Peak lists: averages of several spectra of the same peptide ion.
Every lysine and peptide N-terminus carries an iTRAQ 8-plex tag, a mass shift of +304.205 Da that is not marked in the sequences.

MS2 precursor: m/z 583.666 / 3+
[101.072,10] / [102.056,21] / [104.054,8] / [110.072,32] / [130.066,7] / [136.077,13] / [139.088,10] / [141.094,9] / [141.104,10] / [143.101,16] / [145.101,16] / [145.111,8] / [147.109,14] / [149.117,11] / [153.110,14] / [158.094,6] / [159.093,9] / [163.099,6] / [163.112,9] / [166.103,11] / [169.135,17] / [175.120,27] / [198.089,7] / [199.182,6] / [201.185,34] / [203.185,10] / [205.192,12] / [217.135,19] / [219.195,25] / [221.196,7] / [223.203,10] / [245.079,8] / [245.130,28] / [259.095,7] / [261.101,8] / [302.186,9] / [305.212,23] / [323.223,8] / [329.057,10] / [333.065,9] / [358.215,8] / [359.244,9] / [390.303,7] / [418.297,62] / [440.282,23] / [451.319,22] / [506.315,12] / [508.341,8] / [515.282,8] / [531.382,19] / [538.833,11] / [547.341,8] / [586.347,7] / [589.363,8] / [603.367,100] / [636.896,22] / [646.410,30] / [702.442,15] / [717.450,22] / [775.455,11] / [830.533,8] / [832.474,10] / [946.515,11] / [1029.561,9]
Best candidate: LLDEGNTVPFIAR - 99%
Modified residues: only the fixed ones; Elemental formula: C72[13C]7H129N20[15N]O23; Theoretical neutral mass: 1747.9775 Da; Source protein: Protein YhgF (yhgF, P46837); Residues: 27-39; Protein's organism: Escherichia coli; Order taken from the database: I11-A12
Peak labels: 175.120: y1 | 359.244: y3 | 506.315: y4 | 603.367: y5 | 302.186: y5++ | 702.442: y6 | 418.297: b1 | 531.382: b2 | 646.410: b3 | 775.455: b4 | 832.474: b5 | 946.515: b6 | 158.094: y1-NH3 | 586.347: y5-NH3 | 1029.561: b7-H2O | 390.303: a1 | 358.215: int(PFI) | 102.056: imm(E) | 305.212: tag ion

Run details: The sample is from Escherichia coli. Ions fragmented via HCD.